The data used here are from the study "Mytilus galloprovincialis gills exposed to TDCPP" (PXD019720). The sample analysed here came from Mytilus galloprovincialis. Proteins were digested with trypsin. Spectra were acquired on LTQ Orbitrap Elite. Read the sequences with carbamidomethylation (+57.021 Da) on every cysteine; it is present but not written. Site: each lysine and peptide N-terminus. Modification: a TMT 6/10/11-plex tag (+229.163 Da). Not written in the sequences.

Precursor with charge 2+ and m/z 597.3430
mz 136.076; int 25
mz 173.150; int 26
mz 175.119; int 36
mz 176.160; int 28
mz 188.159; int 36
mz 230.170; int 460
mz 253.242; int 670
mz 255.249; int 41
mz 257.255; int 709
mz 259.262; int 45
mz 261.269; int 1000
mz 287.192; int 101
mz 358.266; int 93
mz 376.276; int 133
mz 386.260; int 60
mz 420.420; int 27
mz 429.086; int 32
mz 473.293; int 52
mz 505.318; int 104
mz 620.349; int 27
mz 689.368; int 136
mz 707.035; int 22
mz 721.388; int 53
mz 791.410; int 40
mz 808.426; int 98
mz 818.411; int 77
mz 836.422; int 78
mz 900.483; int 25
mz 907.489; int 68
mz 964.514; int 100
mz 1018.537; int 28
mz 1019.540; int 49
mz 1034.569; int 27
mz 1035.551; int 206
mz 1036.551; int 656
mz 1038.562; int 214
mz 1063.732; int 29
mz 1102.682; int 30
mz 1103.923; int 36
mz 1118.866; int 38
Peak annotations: cleaved tag 230.170, b_1+ 287.192, a_2+ 358.266, y_1+ 376.276, b_2+ 386.260, b_3+ 473.293, y_2+ 505.318, y_3+ 620.349, b_5+ 689.368, y_4+ 721.388, y_5+ 808.426, b_6+ 818.411, y_6+ 907.489
Assignment: GVSTDEK
Confidence: almost certain
Calculated mass: 1192.6705 Da; Precursor error: +0.8 ppm; Intensity explained: 26%; Backbone bonds with an ion: 6 of 6; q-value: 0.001; From protein: BRO1 domain-containing protein (MGAL_10B054977, A0A8B6FYY2); Protein's organism: Mytilus galloprovincialis; Neutral mass: 1192.671 Da